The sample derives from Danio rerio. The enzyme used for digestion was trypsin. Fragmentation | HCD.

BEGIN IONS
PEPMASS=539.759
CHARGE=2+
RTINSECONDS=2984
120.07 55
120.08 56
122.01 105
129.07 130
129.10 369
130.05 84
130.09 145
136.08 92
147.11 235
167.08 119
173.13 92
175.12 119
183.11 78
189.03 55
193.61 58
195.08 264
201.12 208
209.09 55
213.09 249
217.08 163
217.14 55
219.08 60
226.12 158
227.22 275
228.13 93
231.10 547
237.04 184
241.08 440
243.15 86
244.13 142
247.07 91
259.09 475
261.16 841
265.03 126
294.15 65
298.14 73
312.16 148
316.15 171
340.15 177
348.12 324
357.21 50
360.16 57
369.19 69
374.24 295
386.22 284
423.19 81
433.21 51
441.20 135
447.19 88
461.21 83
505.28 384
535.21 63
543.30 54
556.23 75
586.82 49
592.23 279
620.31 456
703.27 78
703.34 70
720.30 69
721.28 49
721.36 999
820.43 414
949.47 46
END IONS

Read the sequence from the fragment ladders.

The precursor's neutral mass is 1077.503 Da, given m/z 539.759 and charge 2+.

Stepping through the y ions from the C-terminus, beginning from water plus a proton (19.018):
y1 147.11: +128.09 = K
y2 261.16: +114.05 = N
y3 374.24: +113.08 = L/I
y4 505.28: +131.04 = M
y5 620.31: +115.03 = D
y6 721.36: +101.05 = T
y7 820.43: +99.07 = V
y8 949.47: +129.04 = E
What remains between the final y ion and the whole peptide (MH+)? 129.04 = E

We match the spectrum to EEVTDMINK, calculated mass 1077.501 Da. The masses do not tell L from I, so that choice is not read from the ladders.

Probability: 99%
Peak labels:
- 147.11: y1
- 261.16: y2
- 374.24: y3
- 505.28: y4
- 620.31: y5
- 721.36: y6
- 820.43: y7
- 949.47: y8
- 259.09: b2
- 129.10: y1-18
- 130.09: y1-17
- 243.15: y2-18
- 244.13: y2-17
- 357.21: y3-17
- 703.34: y6-18
- 241.08: b2-18
- 340.15: b3-18
- 441.20: b4-18
- 556.23: b5-18
- 231.10: a2
- 173.13: VT-28 internal
- 183.11: VT-18 internal
- 201.12: VT internal
- 217.08: TD internal
- 219.08: DM-28 internal
- 228.13: IN internal
- 247.07: DM internal
- 298.14: VTD-18 internal
- 316.15: VTD internal
- 348.12: TDM internal
- 360.16: DMI internal
- 447.19: VTDM internal
- 461.21: TDMI internal